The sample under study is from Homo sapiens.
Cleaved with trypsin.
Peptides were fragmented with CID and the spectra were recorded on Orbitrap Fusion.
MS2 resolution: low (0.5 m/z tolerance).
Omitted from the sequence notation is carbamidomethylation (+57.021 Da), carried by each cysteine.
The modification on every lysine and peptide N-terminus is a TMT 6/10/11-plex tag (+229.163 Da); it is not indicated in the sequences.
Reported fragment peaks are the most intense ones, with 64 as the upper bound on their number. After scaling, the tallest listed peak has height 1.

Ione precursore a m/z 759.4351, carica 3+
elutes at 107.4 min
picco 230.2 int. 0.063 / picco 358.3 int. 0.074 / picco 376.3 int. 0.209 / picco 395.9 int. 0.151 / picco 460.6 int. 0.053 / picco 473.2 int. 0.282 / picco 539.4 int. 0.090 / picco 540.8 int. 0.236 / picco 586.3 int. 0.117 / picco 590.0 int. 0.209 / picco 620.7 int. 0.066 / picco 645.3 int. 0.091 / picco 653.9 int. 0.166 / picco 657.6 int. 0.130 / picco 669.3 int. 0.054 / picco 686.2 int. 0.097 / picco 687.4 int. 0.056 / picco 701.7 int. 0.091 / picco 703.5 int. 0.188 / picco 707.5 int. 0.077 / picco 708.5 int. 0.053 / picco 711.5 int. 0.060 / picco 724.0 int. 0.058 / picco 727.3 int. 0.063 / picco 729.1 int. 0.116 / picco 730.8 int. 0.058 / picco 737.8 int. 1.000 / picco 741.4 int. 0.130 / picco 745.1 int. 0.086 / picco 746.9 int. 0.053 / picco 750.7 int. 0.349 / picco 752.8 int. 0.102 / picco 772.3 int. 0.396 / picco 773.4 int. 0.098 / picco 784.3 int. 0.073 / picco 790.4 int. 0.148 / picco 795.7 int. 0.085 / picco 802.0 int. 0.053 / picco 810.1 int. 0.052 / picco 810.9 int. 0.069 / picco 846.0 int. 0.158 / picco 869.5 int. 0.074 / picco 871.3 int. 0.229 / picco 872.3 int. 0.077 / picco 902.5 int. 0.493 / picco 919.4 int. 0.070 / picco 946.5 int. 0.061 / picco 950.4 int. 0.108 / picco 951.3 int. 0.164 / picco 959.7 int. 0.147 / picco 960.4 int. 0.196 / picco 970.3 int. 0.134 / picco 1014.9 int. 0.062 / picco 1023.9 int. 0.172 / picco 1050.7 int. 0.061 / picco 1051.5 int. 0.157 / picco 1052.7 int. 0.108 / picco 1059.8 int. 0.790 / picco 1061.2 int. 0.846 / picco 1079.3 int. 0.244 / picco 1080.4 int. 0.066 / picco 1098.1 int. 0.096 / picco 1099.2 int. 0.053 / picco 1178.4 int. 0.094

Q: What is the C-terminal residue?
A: Residue: lysine (K).

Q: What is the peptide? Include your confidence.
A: QDLADVVQVCEGKK
Match confidence: high, 99%

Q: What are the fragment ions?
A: 376.3 = y1, 790.4 = y3, 395.9 = y3++, 919.4 = y4, 1079.3 = y5, 1178.4 = y6, 653.9 = y7++, 703.5 = y8++, 752.8 = y9++, 846.0 = y11++, 902.5 = y12++, 960.4 = y13++, 473.2 = b2, 586.3 = b3, 871.3 = b6, 970.3 = b7, 772.3 = b5 or b12++, 951.3 = b13++ or y13-H2O++, 872.3 = b6 iso1

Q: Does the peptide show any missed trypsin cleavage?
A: Yes, 1; the enzyme did not cut after K13.

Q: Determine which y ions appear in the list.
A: y1, y3, y4, y5, y6, y7, y8, y9, y11, y12 and y13.

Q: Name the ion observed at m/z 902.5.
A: At m/z 902.5 the ion is y12++, which denotes the last 12 residues (LADVVQVCEGKK), charge 2+.